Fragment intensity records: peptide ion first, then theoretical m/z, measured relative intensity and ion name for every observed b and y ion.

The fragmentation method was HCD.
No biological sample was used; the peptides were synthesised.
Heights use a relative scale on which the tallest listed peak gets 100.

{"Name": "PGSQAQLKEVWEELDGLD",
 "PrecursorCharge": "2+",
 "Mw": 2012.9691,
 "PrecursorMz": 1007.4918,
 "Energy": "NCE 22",
 "mzs": [370.1721, 419.1772, 441.2092, 532.2613, 569.2678, 661.3039, 682.3519, 741.8648, 790.3465, 798.4069, 810.4468, 855.9203, 884.4310, 939.4894, 940.9731, 976.4258, 1038.5579, 1224.6372, 1332.6318, 1353.6797, 1445.7158, 1482.7223, 1595.8064],
 "intensities": [9, 4, 10, 18, 14, 14, 21, 17, 8, 30, 13, 100, 58, 9, 93, 23, 35, 18, 8, 13, 5, 8, 5],
 "ann": ["b4", "y4", "b5", "y5", "b6", "y6", "b7", "b13^2", "y7", "b14^2", "b8", "b15^2", "b16^2", "b9", "b17^2", "y8", "b10", "b11", "y11", "b12", "y12", "b13", "b14"]}

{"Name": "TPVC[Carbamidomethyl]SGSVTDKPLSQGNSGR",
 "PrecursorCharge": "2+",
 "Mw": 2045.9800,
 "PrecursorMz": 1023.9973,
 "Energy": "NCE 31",
 "mzs": [175.1190, 199.1077, 232.1404, 298.1761, 319.1725, 433.2154, 458.2068, 490.2368, 522.2833, 545.2388, 602.2603, 618.2954, 689.2923, 705.3275, 751.8815, 788.3607, 795.3975, 818.4115, 875.4128, 889.4084, 915.4643, 924.9471, 973.4734, 1004.4354, 1043.5592, 1132.5303, 1158.5862, 1259.6339, 1342.6671, 1358.7023, 1445.7343, 1502.7557, 1589.7878, 1749.8185, 1848.8868],
 "intensities": [5, 15, 3, 15, 5, 5, 13, 15, 2, 6, 4, 11, 8, 22, 4, 9, 6, 7, 30, 4, 100, 8, 26, 18, 56, 9, 16, 38, 4, 12, 9, 17, 17, 8, 5],
 "ann": ["y1", "b2", "y2", "b3", "y3", "y4", "b4", "y5", "y10^2", "b5", "b6", "y6", "b7", "y7", "y15^2", "b8", "y16^2", "y8", "y17^2", "b9", "y9", "y18^2", "y19^2", "b10", "y10", "b11", "y11", "y12", "b13", "y13", "y14", "y15", "y16", "y17", "y18"]}

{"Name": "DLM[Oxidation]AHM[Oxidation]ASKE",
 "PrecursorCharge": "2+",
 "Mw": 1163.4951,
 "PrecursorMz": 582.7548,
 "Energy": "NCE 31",
 "mzs": [148.0604, 229.1183, 276.1554, 376.1537, 468.6993, 509.2282, 525.2413, 581.2599, 718.3188, 731.2851, 789.3560, 802.3222, 889.3542, 936.3914],
 "intensities": [41, 41, 76, 59, 100, 29, 76, 41, 71, 35, 100, 47, 88, 35],
 "ann": ["y1", "b2", "y2", "b3", "y8^2", "b9^2", "y9^2", "y5", "y6", "b6", "y7", "b7", "b8", "y8"]}

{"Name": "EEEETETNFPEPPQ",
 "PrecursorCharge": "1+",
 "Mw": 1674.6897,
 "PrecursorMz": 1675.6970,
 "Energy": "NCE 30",
 "mzs": [147.0764, 244.1292, 259.0925, 341.1819, 388.1351, 517.1777, 567.2773, 618.2253, 714.3457, 747.2679, 848.3156, 962.3585, 1109.4269],
 "intensities": [2, 19, 3, 100, 2, 2, 14, 3, 10, 2, 2, 2, 6],
 "ann": ["y1", "y2", "b2", "y3", "b3", "b4", "y5", "b5", "y6", "b6", "b7", "b8", "b9"]}

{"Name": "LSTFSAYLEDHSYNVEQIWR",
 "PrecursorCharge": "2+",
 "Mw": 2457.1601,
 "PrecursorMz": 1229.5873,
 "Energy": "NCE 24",
 "mzs": [361.1983, 1194.5902, 1331.6492, 1446.6760, 1575.7186],
 "intensities": [100, 100, 100, 100, 100],
 "ann": ["y2", "y9", "y10", "y11", "y12"]}

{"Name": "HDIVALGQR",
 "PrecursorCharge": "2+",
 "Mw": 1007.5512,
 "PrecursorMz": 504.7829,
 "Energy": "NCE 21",
 "mzs": [175.1190, 253.0931, 303.1775, 360.1990, 366.1772, 436.2534, 465.2456, 473.2831, 536.2827, 544.3202, 643.3886, 649.3668, 706.3882, 756.4727, 834.4468, 871.4996],
 "intensities": [5, 100, 2, 14, 47, 2, 29, 12, 12, 40, 63, 10, 2, 79, 4, 68],
 "ann": ["y1", "b2", "y2", "y3", "b3", "y8^2", "b4", "y4", "b5", "y5", "y6", "b6", "b7", "y7", "b8", "y8"]}

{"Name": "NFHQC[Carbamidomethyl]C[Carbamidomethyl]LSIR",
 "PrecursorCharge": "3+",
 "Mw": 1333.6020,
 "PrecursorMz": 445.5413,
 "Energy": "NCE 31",
 "mzs": [175.1190, 188.1212, 264.1217, 288.2030, 344.1370, 375.2350, 399.1775, 488.3191, 527.2361, 537.2526, 610.7868, 648.3497, 687.2668, 808.3804, 847.2974, 936.4390],
 "intensities": [30, 2, 1, 19, 4, 100, 6, 42, 7, 9, 3, 16, 7, 10, 2, 13],
 "ann": ["y1", "y3^2", "b4^2", "y2", "b5^2", "y3", "b3", "y4", "b4", "y8^2", "y9^2", "y5", "b5", "y6", "b6", "y7"]}

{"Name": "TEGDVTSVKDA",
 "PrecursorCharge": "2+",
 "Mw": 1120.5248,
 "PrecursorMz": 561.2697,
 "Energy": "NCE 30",
 "mzs": [205.0819, 231.0975, 288.1190, 333.1768, 403.1460, 432.2453, 502.2144, 516.7458, 519.2773, 603.2620, 620.3250, 690.2941, 719.3934, 834.4203, 891.4418, 1020.4844],
 "intensities": [9, 80, 8, 39, 18, 9, 7, 4, 19, 2, 38, 2, 16, 8, 100, 6],
 "ann": ["y2", "b2", "b3", "y3", "b4", "y4", "b5", "b10^2", "y5", "b6", "y6", "b7", "y7", "y8", "y9", "y10"]}

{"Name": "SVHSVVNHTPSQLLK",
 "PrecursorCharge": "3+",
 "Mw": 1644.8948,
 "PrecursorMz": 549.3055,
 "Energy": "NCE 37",
 "mzs": [147.1128, 187.1077, 260.1969, 324.1666, 343.2158, 373.2809, 411.1987, 430.7223, 462.2691, 501.3395, 510.2671, 573.2885, 588.3715, 609.3355, 637.3178, 661.8750, 685.4243, 723.3784, 730.4044, 786.4720, 860.4373, 961.4850, 1037.5739, 1136.6422],
 "intensities": [45, 17, 22, 49, 6, 11, 21, 16, 2, 7, 15, 8, 12, 20, 5, 5, 100, 24, 6, 21, 4, 5, 4, 3],
 "ann": ["y1", "b2", "y2", "b3", "y6^2", "y3", "b4", "b8^2", "y8^2", "y4", "b5", "b11^2", "y5", "b6", "b12^2", "y12^2", "y6", "b7", "y13^2", "y7", "b8", "b9", "y9", "y10"]}

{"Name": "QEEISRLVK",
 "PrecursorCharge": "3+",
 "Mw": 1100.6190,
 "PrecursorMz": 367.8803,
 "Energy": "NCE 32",
 "mzs": [147.1128, 246.1812, 258.1085, 258.1868, 301.7029, 358.2449, 359.2653, 422.7662, 428.7298, 478.2640, 515.3664, 602.3984, 715.4825, 844.5251],
 "intensities": [100, 18, 4, 7, 84, 45, 7, 12, 5, 32, 9, 96, 21, 5],
 "ann": ["y1", "y2", "b2", "y4^2", "y5^2", "y6^2", "y3", "y7^2", "b7^2", "b8^2", "y4", "y5", "y6", "y7"]}

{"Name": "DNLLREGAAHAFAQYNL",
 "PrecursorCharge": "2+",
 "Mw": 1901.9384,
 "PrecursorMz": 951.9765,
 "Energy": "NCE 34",
 "mzs": [230.0771, 246.1448, 343.1612, 409.2082, 537.2667, 539.2755, 574.7940, 612.3464, 648.3282, 683.8467, 741.3890, 747.8760, 798.4105, 829.4077, 869.4476, 886.4291, 940.4847, 1077.5436, 1148.5807, 1295.6492, 1366.6863],
 "intensities": [11, 4, 8, 3, 2, 95, 100, 5, 45, 38, 4, 34, 3, 6, 10, 5, 55, 16, 11, 6, 5],
 "ann": ["b2", "y2", "b3", "y3", "y4", "b10^2", "b11^2", "b5", "b12^2", "b13^2", "b6", "b14^2", "b7", "b15^2", "b8", "b16^2", "b9", "b10", "b11", "b12", "b13"]}

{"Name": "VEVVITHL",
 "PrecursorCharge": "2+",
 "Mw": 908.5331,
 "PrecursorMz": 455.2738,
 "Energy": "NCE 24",
 "mzs": [132.1019, 229.1183, 269.1608, 291.6841, 328.1867, 341.2183, 370.2085, 389.7265, 427.2551, 483.2926, 582.3610, 681.4294, 810.4720],
 "intensities": [2, 88, 10, 1, 19, 6, 14, 2, 4, 25, 44, 100, 20],
 "ann": ["y1", "b2", "y2", "y5^2", "b3", "y6^2", "y3", "b7^2", "b4", "y4", "y5", "y6", "y7"]}